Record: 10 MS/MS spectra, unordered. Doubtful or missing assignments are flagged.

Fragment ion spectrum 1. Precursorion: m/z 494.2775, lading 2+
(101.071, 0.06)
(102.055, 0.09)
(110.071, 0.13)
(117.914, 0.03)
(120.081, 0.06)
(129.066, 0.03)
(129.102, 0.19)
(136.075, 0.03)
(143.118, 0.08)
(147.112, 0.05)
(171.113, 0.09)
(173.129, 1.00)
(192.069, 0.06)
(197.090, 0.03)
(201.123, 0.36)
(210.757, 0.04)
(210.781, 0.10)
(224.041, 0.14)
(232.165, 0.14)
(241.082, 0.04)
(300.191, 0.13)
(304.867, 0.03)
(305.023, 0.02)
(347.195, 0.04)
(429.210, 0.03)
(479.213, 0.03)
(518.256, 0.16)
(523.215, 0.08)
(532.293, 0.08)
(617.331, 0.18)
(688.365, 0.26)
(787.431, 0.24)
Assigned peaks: none made
Plausible peptides: none found
Neutral mass: 986.540 Da

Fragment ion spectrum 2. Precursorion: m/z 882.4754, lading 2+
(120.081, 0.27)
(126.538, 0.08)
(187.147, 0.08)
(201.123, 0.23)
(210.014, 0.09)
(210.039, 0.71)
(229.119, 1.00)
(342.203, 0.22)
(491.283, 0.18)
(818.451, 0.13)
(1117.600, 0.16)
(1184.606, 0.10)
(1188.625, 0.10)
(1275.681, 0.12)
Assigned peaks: none made
Plausible peptides: unidentified
Neutral mass: 1762.936 Da

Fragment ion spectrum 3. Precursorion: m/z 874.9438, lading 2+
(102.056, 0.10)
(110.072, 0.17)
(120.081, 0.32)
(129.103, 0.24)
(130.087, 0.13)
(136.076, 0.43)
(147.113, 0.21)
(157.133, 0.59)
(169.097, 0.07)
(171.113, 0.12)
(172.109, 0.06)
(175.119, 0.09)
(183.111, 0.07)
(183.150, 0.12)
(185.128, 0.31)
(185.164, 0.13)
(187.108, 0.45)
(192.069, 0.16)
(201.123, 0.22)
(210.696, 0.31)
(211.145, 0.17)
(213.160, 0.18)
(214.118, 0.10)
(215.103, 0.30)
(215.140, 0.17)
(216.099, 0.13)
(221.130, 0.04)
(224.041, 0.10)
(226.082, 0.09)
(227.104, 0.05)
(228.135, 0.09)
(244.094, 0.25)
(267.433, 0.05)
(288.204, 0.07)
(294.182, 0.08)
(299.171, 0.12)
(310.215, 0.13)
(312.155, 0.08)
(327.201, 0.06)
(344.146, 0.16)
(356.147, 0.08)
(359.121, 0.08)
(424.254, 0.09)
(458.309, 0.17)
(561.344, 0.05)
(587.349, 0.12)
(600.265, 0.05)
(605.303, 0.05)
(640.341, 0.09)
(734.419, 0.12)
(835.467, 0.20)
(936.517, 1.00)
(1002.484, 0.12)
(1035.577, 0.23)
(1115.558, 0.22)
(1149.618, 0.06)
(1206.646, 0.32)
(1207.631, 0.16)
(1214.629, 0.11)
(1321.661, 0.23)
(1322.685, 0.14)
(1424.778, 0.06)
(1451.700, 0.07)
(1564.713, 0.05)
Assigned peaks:
y2 +VR(+14.02)	288.204
y4 +AV	458.309
y5 +E	587.349
y6 +F	734.419
y7 +T	835.467
y8 +T	936.517
y9 +V	1035.577
y10 +N	1149.618
y11 +G	1206.646
y12 +D	1321.661
b2 +AI	185.128
b3 +N	299.171
b6 +EDG	600.265
y1-NH3	172.109
a2	157.133
internal-NED	359.121
E immonium	102.056
F immonium	120.081
Plausible peptides:
1. AINEDGNVTTFEAVVR(+14.02) - 55%
2. AINEDGNVTTFE(+14.02)AVVR - 20%
Same sequence; the site is what is uncertain.
Neutral mass: 1747.873 Da

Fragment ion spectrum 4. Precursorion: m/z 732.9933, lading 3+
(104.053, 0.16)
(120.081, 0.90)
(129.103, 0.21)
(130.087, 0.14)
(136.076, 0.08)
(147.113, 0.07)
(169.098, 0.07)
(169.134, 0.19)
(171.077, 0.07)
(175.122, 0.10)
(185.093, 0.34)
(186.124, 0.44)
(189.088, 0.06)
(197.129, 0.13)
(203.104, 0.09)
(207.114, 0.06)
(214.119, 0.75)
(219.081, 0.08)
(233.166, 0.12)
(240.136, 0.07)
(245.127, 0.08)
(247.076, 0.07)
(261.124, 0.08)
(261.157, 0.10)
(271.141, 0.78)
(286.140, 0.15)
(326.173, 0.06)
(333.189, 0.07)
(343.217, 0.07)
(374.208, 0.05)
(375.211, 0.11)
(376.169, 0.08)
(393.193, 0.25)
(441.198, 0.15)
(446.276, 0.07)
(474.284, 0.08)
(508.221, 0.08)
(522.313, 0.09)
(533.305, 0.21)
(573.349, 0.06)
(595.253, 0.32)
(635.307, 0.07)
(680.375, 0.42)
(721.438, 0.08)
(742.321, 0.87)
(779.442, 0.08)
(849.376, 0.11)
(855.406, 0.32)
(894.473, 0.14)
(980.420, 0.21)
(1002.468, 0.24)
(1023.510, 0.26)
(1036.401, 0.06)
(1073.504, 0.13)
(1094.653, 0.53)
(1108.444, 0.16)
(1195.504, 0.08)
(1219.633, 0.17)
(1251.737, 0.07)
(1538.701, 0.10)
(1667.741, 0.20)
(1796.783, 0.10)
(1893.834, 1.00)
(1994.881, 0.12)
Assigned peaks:
y1 +R	175.122
y3 +MS	393.193
y4 +D	508.221
y5 +S	595.253
y6 +F	742.321
y7 +L	855.406
y8 +F	1002.468
y9 +A	1073.504
y14	1538.701
y15 +E	1667.741
y16 +E	1796.783
y17 +P	1893.834
y18 +T	1994.881
b2 +TT	203.104
b12	1195.504
y2-NH3	245.127
y3-NH3	376.169
b2-H2O	185.093
b3-H2O	286.140
internal-MS	219.081
internal-DM	247.076
M immonium	104.053
F immonium	120.081
Plausible peptides:
1. TTTPEEVGDTAAFLFSDMSR and a sodium ion in place of a proton (+21.982 Da), position not fixed by the fragments - 90%
Species: Bacillus subtilis; Neutral mass: 2195.958 Da

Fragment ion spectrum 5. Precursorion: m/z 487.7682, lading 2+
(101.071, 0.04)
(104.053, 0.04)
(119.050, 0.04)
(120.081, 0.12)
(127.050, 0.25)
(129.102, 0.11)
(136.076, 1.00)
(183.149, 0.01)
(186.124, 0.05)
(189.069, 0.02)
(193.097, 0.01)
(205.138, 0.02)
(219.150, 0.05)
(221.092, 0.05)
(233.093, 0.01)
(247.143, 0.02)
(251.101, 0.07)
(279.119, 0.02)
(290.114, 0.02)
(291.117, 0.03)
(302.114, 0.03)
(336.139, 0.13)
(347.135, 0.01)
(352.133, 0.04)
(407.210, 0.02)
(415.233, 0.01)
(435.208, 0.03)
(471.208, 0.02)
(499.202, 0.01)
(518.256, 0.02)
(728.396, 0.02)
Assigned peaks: none made
Plausible peptides: no peptide assigned
Neutral mass: 973.522 Da

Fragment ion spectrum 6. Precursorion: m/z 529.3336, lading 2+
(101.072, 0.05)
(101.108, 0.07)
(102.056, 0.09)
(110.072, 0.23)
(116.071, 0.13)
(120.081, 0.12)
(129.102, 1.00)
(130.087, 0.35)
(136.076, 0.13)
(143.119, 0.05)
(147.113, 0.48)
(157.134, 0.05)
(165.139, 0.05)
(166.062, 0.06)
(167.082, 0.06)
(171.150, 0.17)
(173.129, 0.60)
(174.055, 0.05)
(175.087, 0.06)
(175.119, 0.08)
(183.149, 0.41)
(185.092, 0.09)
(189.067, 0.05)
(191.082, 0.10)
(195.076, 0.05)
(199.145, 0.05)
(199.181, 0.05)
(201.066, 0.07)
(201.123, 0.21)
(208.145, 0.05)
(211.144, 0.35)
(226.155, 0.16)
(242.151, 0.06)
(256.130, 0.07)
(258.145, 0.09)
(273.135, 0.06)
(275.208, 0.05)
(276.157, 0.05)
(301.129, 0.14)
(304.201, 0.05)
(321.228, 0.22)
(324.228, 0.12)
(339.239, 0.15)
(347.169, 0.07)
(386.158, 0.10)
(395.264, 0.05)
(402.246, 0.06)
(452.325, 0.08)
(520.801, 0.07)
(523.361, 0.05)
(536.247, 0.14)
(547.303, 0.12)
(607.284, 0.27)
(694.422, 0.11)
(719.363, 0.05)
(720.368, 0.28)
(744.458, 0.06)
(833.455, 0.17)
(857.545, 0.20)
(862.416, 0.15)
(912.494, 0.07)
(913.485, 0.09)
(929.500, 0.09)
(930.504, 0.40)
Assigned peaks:
y1 +K	147.113
y2 +K	275.208
y6	744.458
y7 +I	857.545
b2 +TV	201.123
y1-H2O	129.102
y1-NH3	130.087
a2	173.129
Q immonium	101.072
K immonium	101.108
Plausible peptides:
1. TVIQE(+14.02)VVKK - 85%
Chemical formula: C48H88N12O14; Precursor error: -1.6 ppm; Explained intensity: 33%; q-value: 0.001; Species: Bacillus subtilis; Neutral mass: 1056.653 Da

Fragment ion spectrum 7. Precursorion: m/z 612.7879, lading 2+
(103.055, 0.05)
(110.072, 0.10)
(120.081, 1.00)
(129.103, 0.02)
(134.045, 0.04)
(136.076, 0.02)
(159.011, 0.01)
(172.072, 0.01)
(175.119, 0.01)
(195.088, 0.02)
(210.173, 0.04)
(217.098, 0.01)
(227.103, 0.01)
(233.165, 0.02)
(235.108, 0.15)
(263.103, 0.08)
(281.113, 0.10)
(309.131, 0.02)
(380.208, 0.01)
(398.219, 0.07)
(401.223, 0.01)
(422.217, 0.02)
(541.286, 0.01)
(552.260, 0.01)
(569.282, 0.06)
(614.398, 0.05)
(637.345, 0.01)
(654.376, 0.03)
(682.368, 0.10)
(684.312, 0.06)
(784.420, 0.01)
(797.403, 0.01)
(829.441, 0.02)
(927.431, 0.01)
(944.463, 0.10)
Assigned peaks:
y1 +D	134.045
y2 +F	281.113
b3 +FLH	398.219
b5 +GN	569.282
b6 +L	682.368
b7 +F	829.441
b8 +D	944.463
y2-H2O	263.103
b3-H2O	380.208
b5-NH3	552.260
b8-NH3	927.431
a2	233.165
a5	541.286
a6	654.376
internal-GN	172.072
internal-HG	195.088
internal-HGN	309.131
internal-LHGN	422.217
H immonium	110.072
F immonium	120.081
Plausible peptides:
1. FLHGNLFDFD - 99%
Chemical formula: C59H77N13O16; Precursor error: +0.1 ppm; Explained intensity: 80%; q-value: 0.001; Species: Bacillus subtilis; Neutral mass: 1223.561 Da; Termini: one end was not made by the enzyme

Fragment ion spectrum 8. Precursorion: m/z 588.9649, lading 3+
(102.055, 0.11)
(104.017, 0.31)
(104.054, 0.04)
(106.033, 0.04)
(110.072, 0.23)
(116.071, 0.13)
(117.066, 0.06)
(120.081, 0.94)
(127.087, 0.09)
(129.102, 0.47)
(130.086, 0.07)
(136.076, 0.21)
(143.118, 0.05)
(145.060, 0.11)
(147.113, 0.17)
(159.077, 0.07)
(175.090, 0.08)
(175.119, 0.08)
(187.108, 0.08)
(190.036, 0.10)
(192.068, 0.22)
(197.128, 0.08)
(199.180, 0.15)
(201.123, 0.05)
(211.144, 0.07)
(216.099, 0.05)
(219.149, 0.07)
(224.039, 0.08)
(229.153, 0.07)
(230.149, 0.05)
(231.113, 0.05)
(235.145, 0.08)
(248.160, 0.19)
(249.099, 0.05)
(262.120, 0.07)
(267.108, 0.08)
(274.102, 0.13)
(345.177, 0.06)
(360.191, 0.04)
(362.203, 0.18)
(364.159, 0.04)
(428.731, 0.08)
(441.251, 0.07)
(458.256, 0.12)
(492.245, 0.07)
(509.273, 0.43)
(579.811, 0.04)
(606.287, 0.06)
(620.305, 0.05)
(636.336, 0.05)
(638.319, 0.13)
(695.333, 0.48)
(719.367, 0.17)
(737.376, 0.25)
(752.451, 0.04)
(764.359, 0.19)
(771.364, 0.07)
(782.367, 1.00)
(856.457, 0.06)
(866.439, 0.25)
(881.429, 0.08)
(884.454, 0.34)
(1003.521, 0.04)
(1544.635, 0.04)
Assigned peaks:
y1 +K	147.113
y2 +T	248.160
y3 +N	362.203
y4 +F	509.273
y5 +E	638.319
y6 +G	695.333
y7 +S	782.367
y8 +V	881.429
b5	636.336
b6 +T	737.376
b7 +F	884.454
y1-H2O	129.102
y1-NH3	130.086
y2-H2O	230.149
y2-NH3++	116.071
y3-NH3	345.177
y4-NH3	492.245
y5-H2O	620.305
y7-H2O	764.359
b6-H2O	719.367
b6-H2O++	360.191
b7-H2O	866.439
a2	199.180
a7	856.457
internal-SG-CO	117.066
internal-SG	145.060
internal-VS	187.108
internal-NT	216.099
internal-HE-H2O	249.099
internal-FN	262.120
internal-HE	267.108
internal-SGE	274.102
E immonium	102.055
H immonium	110.072
F immonium	120.081
Plausible peptides:
1. LLE(+14.02)HETFVSGEFNTK - 45%
2. LLEHE(+14.02)TFVSGEFNTK - 45%
Same sequence; the site is what is uncertain.
Species: Bacillus subtilis; Neutral mass: 1763.873 Da

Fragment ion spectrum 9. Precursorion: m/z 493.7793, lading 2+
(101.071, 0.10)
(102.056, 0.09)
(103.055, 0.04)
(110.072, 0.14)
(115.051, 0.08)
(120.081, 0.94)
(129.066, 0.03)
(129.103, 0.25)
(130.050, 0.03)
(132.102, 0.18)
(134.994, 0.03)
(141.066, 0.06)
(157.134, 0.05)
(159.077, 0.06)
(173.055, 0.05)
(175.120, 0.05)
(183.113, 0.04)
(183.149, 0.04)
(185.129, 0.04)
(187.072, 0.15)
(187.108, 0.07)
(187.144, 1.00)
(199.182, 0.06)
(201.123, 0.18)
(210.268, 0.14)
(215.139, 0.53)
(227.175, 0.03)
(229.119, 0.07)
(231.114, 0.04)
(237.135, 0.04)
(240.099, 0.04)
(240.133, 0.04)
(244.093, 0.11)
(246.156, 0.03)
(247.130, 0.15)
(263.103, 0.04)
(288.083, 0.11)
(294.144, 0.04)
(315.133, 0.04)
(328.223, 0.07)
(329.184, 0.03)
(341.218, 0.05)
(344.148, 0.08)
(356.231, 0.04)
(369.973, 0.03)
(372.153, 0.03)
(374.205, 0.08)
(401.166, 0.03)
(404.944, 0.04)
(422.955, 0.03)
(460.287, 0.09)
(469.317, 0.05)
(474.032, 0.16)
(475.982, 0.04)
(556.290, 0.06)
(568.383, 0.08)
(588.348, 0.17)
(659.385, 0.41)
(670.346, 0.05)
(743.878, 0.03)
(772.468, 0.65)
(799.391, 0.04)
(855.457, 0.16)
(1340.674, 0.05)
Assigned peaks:
y1 +L	132.102
y2 +D	247.130
b3 +KVQ	356.231
b4 +L	469.317
b5 +V	568.383
b8 +GDD	855.457
y2-H2O	229.119
y3-H2O	344.148
y4-H2O	401.166
Q immonium	101.071
Plausible peptides:
1. KVQLVGDDL - 80%
Neutral mass: 985.544 Da

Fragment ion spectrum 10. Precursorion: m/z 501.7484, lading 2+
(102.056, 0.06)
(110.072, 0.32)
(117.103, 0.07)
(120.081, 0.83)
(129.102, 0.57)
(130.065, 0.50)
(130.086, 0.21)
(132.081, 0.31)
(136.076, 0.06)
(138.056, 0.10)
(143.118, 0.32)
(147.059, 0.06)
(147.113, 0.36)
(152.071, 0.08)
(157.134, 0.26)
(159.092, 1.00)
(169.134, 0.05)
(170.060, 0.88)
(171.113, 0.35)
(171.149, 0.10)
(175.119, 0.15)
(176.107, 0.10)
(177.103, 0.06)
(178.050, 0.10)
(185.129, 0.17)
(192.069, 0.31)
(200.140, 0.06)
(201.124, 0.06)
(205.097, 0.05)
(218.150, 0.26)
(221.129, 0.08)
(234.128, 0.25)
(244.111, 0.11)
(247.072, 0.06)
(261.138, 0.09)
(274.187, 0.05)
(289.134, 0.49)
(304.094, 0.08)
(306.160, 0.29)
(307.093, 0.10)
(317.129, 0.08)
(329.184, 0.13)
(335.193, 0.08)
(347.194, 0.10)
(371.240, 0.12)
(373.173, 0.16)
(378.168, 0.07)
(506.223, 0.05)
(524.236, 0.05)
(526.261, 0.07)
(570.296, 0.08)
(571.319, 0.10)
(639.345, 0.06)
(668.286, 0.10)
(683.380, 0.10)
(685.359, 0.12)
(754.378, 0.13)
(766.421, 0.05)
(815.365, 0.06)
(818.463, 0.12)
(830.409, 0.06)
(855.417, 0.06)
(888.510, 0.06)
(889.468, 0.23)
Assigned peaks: none made
Plausible peptides: none found
Neutral mass: 1001.482 Da

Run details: Sample species: Bacillus subtilis subsp. subtilis str. 168. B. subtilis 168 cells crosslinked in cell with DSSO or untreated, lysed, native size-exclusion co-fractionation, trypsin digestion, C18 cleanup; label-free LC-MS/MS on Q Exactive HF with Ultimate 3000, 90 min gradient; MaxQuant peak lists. The peptides result from digestion with trypsin.